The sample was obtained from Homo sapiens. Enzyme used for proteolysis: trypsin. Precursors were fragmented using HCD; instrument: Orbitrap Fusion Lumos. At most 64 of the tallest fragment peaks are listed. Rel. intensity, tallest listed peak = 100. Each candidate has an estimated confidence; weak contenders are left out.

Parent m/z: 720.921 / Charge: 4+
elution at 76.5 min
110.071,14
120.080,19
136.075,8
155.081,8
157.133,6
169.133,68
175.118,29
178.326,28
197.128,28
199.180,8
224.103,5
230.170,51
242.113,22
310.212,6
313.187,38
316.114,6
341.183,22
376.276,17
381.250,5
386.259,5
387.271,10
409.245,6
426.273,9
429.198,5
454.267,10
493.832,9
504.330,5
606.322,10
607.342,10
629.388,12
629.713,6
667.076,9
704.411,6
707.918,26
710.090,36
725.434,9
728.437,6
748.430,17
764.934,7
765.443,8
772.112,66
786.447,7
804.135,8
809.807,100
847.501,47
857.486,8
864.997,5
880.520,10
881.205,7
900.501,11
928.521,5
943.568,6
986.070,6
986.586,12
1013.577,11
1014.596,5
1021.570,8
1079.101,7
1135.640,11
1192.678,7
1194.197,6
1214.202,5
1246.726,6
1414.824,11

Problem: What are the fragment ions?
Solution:
- int. GP, 155.081
- int. PV-CO, 169.133
- y1, 175.118
- int. PV, 197.128
- b3-H2O, 224.103
- cleaved tag, 230.170
- b3, 242.113
- int. PVI, 310.212
- a4, 313.187
- int. ADE, 316.114
- b4, 341.183
- y3, 387.271
- a5, 426.273
- int. LADE, 429.198
- b5, 454.267
- y6++, 493.832
- y13+++, 667.076
- y10++, 707.918
- y14+++, 710.090
- y15+++, 748.430
- y11++, 764.934
- y11++ 13C, 765.443
- y16+++, 772.112
- y17+++, 809.807
- y18+++, 847.501
- y19+++, 880.520
- y12++, 943.568
- y17++, 1214.202
- y8, 1246.726
- y10, 1414.824

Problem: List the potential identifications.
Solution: SGPVILADEIK[TMT6plex]NPAMEK[TMT6plex]LELVR
Certainty: very strong, 99%

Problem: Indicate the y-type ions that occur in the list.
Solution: y1, y3, y6, y8, y10, y11, y12, y13, y14, y15, y16, y17, y18 and y19.

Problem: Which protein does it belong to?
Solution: Arfaptin-1 (ARFIP1, P53367), residues 108 to 129.